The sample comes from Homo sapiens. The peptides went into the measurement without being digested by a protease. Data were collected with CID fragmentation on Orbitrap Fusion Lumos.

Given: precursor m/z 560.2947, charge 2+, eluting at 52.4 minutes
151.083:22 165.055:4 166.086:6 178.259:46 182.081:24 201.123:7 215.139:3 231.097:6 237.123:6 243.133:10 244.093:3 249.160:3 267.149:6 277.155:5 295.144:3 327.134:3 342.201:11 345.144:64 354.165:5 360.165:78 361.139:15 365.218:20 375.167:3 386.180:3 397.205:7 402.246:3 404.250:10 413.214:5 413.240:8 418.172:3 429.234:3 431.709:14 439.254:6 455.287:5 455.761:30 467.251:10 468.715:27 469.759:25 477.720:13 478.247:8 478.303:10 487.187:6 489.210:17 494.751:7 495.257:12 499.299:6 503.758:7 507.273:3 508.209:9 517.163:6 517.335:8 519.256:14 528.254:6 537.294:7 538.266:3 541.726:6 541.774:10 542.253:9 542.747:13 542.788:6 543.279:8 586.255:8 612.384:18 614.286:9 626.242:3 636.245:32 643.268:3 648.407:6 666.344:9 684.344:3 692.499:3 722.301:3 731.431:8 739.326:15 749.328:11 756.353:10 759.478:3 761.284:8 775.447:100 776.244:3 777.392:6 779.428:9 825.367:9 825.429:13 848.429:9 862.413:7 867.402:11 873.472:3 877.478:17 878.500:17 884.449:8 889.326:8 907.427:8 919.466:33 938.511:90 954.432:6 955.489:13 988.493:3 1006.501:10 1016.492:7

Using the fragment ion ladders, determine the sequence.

At charge 2+, a precursor m/z of 560.2947 gives a neutral mass of 1118.575 Da.

From a start of water plus a proton (19.018), the y ions read from the C-terminal end:
y1 182.081: +163.063 = Y
y2 345.144: +163.063 = Y
y3 508.209: +163.065 = Y
y5 777.392: +269.183 = a gap that may be L/I + R (this step gives no order)
y6 848.429: +71.037 = A
y7 919.466: +71.037 = A
y8 1006.501: +87.035 = S
MH+ minus the last y ion: 113.08 = L/I

Reading from the N-terminal end, the b series starts at a proton (1.007):
b2 201.123: +200.116 = a gap that may be L/I + S, or T + V (this step gives no order)
b 499.299: +298.176 = a stretch of undetermined residues
b 612.384: +113.085 = L/I
b 775.447: +163.063 = Y
b 938.511: +163.064 = Y
Mass difference, last b ion to MH+ minus H2O: 163.06 = Y

Joining the ladders at b 499.299 and y 777.392: 156.10 = R

The matching peptide is ISAARLYYY; 1118.576 Da is its calculated mass. Note that the steps do not separate L from I.

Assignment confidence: secure
Peaks accounted for: 182.081 [y1]; 345.144 [y2]; 508.209 [y3]; 777.392 [y5]; 848.429 [y6]; 919.466 [y7]; 1006.501 [y8]; 503.758 [y8^2+]; 201.123 [b2]; 499.299 [b5]; 612.384 [b6]; 775.447 [b7]; 938.511 [b8]; 469.759 [b8^2+]; 327.134 [y2-H2O]; 988.493 [y8-H2O]; 494.751 [y8-H2O^2+]
Likely also present: NEDNGIIKAF/2 at m/z 560.79, with 166.086 [y1]; 237.123 [y2]; 244.093 [b2]; 365.218 [y3]; 478.303 [y4]; 643.268 [b6]; 648.407 [y6]; 756.353 [b7]; 877.478 [y8]; 884.449 [b8]; 955.489 [b9]